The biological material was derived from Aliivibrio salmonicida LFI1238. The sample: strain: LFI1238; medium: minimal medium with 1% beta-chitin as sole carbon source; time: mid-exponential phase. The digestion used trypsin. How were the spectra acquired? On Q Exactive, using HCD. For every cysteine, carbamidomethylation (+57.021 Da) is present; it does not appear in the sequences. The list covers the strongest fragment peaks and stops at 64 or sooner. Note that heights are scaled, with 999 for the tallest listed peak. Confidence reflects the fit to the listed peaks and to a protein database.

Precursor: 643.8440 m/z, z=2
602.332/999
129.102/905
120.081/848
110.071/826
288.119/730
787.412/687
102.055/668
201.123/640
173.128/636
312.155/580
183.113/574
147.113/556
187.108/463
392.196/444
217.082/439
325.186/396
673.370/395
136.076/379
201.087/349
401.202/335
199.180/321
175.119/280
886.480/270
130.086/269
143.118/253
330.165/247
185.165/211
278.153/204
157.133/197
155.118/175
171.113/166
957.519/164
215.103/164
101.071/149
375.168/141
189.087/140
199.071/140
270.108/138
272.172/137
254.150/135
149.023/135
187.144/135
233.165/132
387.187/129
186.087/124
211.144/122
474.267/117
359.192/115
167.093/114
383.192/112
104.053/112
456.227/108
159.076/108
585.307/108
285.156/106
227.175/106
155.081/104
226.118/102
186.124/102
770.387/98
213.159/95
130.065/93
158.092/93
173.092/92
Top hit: LSEAVNAPINMK
Assignment confidence: 99%
Close rivals: none
Chemical formula: C55H95N15O18S
Mass error: +2.7 ppm
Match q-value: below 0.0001
Organism: Aliivibrio salmonicida
Peak assignments:
602.332/999 y5
129.102/905 y1-18
120.081/848 none
110.071/826 none
288.119/730 internal SEA
787.412/687 y7
102.055/668 E immonium
201.123/640 b2
173.128/636 a2
312.155/580 b3-18
183.113/574 b2-18
147.113/556 y1
187.108/463 none
392.196/444 y3
217.082/439 internal SE
325.186/396 internal PIN
673.370/395 y6
136.076/379 none
201.087/349 internal EA
401.202/335 b4
199.180/321 none
175.119/280 none
886.480/270 y8
130.086/269 y1-17
143.118/253 internal AV-28
330.165/247 b3
185.165/211 none
278.153/204 y2
157.133/197 none
155.118/175 none
171.113/166 internal AV
957.519/164 y9
215.103/164 none
101.071/149 none
375.168/141 y3-17
189.087/140 internal SE-28
199.071/140 internal SE-18
270.108/138 internal SEA-18
272.172/137 none
254.150/135 none
149.023/135 none
187.144/135 none
233.165/132 none
387.187/129 internal SEAV
186.087/124 internal NA
211.144/122 internal PI
474.267/117 none
359.192/115 none
167.093/114 none
383.192/112 b4-18
104.053/112 M immonium
456.227/108 internal PINM
159.076/108 none
585.307/108 y5-17
285.156/106 internal AVN
227.175/106 none
155.081/104 none
226.118/102 none
186.124/102 none
770.387/98 y7-17
213.159/95 none
130.065/93 none
158.092/93 internal NA-28
173.092/92 internal EA-28